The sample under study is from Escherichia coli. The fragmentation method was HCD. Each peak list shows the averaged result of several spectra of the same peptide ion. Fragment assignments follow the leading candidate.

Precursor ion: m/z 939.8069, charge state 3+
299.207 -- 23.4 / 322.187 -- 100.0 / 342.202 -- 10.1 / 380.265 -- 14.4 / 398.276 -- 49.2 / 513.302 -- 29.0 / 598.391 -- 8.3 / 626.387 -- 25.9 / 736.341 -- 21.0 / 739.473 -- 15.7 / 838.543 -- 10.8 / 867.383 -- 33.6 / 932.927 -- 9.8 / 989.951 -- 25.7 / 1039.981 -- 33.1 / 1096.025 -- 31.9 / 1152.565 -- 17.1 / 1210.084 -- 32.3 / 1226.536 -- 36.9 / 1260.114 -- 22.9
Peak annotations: y2 (322.187), y6 (736.341), y7 (867.383), y10 (1226.536), y18²⁺ (932.927), y20²⁺ (1039.981), y24²⁺ (1260.114), b3 (299.207), b4 (398.276), b5 (513.302), b6 (626.387), b7 (739.473), b8 (838.543), b4-H2O (380.265), a6 (598.391), internal DIL (342.202)
What it could be:
1. LGKVDILVN[Deamidated]NAGGGGPKPFDMPMADFR	80%
2. LGKVDILVNN[Deamidated]AGGGGPKPFDMPMADFR	10%
Organism: Escherichia coli